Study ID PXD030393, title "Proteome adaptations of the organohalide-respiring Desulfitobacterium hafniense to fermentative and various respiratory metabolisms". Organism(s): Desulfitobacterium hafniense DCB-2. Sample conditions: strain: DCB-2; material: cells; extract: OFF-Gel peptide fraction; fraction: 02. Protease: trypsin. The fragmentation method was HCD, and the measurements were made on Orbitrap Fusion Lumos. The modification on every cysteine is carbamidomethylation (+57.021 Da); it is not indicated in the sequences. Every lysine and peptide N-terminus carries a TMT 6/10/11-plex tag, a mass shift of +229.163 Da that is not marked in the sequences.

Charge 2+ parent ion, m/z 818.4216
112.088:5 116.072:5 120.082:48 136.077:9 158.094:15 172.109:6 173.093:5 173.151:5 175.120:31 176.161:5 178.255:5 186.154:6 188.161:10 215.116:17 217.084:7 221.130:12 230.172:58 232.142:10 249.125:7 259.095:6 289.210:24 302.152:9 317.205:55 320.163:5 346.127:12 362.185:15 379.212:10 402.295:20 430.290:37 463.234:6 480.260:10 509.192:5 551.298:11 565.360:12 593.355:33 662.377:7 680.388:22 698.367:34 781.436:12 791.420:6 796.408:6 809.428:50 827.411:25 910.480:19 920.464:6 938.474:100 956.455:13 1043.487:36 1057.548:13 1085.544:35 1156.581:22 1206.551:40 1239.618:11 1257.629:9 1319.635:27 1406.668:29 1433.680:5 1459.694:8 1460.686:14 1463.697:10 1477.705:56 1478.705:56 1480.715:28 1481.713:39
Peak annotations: 175.12 -> y1 +R, 232.14 -> y2 +G, 379.21 -> y3 +F, 480.26 -> y4 +T, 551.30 -> y5 +A, 698.37 -> y6 +F, 827.41 -> y7 +E, 956.46 -> y8 +E, 1043.49 -> y9 +S, 1206.55 -> y10 +Y, 1319.64 -> y11 +L, 317.21 -> b1 +S, 430.29 -> b2 +L, 593.36 -> b3 +Y, 680.39 -> b4 +S, 809.43 -> b5 +E, 938.47 -> b6 +E, 1085.54 -> b7 +F, 1156.58 -> b8 +A, 1257.63 -> b9 +T, 158.09 -> y1-NH3, 215.12 -> y2-NH3, 362.19 -> y3-NH3, 463.23 -> y4-NH3, 662.38 -> b4-H2O, 791.42 -> b5-H2O, 920.46 -> b6-H2O, 1239.62 -> b9-H2O, 289.21 -> a1, 402.30 -> a2, 565.36 -> a3, 781.44 -> a5, 910.48 -> a6, 1057.55 -> a7, 173.09 -> internal-AT, 217.08 -> internal-SE, 221.13 -> internal-TF-CO, 249.13 -> internal-TF, 259.10 -> internal-EE, 302.15 -> internal-FAT-H2O, 320.16 -> internal-FAT, 346.13 -> internal-SEE, 509.19 -> internal-YSEE, 112.09 -> R-NH3 immonium, 120.08 -> F immonium, 136.08 -> Y immonium, 230.17 -> tag ion
Interpretation: SLYSEEFATFGR
Confidence in the match: 99%
Elemental formula: C72[13C]4H111N16[15N]O23; Monoisotopic mass: 1634.8143 Da; Cleavages seen: 11 of 11; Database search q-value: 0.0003; Protein match: Argininosuccinate synthase (argG, B8FWX2); Protein positions: 357-368; Organism: Desulfitobacterium hafniense; Termini: one end was not made by the enzyme; Order not fixed by the main ion series: none